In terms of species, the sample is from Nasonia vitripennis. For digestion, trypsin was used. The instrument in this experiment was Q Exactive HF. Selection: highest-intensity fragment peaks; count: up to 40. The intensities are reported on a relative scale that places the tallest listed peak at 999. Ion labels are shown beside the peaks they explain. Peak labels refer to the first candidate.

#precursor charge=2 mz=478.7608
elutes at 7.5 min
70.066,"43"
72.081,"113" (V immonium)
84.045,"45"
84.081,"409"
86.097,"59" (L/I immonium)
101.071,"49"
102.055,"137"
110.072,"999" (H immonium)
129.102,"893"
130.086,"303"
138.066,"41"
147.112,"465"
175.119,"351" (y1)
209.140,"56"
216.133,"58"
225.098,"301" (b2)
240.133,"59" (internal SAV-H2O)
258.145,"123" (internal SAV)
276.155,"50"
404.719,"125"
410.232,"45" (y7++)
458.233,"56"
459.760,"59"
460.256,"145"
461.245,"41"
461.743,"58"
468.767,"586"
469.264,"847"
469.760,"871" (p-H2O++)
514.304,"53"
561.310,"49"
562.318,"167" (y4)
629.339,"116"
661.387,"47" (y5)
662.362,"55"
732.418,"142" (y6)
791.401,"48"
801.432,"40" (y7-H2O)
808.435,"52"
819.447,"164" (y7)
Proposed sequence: HSAVHLHR
Posterior probability: 99%
Modified residues: none
Elemental formula: C41H65N17O10
Calculated mass: 955.5100 Da
Error: -3.1 ppm
Explained intensity: 42%
Cleavages seen: 5 of 7
Protein's organism: Nasonia vitripennis
Observed mass: 955.507 Da
Order taken from the database: H5-H7